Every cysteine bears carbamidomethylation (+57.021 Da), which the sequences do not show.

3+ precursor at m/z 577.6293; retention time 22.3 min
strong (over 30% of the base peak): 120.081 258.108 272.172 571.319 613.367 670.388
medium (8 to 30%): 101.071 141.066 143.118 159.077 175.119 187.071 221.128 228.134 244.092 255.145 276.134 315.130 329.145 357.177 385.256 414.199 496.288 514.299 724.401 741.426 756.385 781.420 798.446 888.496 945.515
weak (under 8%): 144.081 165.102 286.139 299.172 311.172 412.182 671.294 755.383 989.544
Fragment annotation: -
Candidates, best first: no reliable match
Precursor neutral mass: 1729.866 Da

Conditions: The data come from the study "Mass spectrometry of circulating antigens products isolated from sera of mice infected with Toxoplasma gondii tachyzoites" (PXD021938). Sample conditions: organism: Mus musculus infected with Toxoplasma gondii; material: serum; treatment: infection with T. gondii RH tachyzoites; time: 60 h post-infection; extract: immunoprecipitation with anti-ESA mouse serum, SDS-PAGE. Proteins were proteolysed with trypsin. The mass spectrometer used for acquisition was Q Exactive HF.